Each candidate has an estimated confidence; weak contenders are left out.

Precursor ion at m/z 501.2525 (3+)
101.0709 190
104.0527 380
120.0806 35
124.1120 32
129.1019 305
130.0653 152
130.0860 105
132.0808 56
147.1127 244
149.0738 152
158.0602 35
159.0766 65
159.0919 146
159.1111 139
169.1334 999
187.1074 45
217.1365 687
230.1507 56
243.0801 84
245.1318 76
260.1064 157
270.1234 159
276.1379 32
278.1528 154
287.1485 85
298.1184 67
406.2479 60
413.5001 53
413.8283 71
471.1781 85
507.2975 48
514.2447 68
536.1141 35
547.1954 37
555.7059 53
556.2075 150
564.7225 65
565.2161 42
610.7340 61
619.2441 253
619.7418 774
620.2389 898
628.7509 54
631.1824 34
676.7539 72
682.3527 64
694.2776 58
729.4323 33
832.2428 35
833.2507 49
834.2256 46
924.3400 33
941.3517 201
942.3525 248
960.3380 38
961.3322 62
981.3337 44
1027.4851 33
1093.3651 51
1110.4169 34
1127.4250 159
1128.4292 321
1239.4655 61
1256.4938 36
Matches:
  SVLFQMNPETAHK (0.90)
PTMs: none; Elemental formula: C66H104N18O20S; Theoretical neutral mass: 1500.7395 Da; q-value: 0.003; Species: Akkermansia muciniphila
Annotated peaks: 104.05 = immonium M; 129.10 = y1-H2O; 147.11 = y1; 101.07 = immonium Q; 159.11 = a2; 130.09 = y1-NH3; 682.35 = y6; 187.11 = b2; 120.08 = immonium F

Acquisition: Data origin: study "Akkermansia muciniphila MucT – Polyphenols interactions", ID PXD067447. Species: Akkermansia muciniphila ATCC BAA-835. The protease here was trypsin. The spectra come from Orbitrap Exploris 480, and fragmentation was by HCD.